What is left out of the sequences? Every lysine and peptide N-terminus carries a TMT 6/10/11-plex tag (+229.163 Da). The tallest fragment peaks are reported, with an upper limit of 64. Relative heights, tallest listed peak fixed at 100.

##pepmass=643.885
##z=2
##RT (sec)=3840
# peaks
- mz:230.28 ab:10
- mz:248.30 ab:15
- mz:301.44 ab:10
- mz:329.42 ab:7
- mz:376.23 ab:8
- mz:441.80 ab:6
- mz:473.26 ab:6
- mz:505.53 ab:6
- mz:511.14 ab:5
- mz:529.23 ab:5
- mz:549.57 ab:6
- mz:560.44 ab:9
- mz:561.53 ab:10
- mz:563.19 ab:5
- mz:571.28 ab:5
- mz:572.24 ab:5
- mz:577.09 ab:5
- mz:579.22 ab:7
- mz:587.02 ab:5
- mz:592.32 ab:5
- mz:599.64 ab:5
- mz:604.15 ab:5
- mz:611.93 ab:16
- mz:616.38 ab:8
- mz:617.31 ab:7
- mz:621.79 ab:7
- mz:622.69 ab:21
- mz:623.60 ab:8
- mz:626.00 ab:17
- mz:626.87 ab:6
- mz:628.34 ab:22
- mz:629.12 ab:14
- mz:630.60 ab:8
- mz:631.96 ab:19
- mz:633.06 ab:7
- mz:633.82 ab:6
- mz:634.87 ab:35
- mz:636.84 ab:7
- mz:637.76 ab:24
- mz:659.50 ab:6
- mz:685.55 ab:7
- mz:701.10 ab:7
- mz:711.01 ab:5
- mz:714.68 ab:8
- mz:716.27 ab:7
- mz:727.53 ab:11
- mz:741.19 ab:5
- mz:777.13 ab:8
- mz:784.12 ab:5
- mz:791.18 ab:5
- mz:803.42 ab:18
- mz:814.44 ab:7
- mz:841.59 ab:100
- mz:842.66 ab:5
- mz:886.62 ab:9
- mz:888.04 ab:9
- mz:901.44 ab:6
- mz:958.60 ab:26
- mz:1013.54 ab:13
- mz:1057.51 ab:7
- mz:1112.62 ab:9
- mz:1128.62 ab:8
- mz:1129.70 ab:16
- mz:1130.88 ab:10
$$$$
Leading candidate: VGSSVGSPIVR (near certain, 99%)
Elemental formula: C53[13C]4H100N15[15N]O17; Explained intensity: 26%; Backbone bonds with an ion: 9 of 10; From protein: Transmembrane protein 79 (Tmem79, Q9D709); Precursor neutral mass: 1285.755 Da; Stretches of unproven order: P8-I9
Fragment assignments:
634.87	parent-H2O^2
958.60	y(10)
628.34	y(6)
803.42	b(7)
1013.54	b(9)
727.53	y(7)
560.44	b(4)
1112.62	b(10)
716.27	b(6)
814.44	y(8)
901.44	y(9)
473.26	b(3)
659.50	b(5)
571.28	y(5)

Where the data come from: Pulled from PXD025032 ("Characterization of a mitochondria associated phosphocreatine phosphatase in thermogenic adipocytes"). Source species: Mus musculus. For digestion, trypsin was used. Tandem mass spectra were obtained on Orbitrap Fusion Lumos by means of CID fragmentation. Fragment m/z values are accurate only to about 0.5.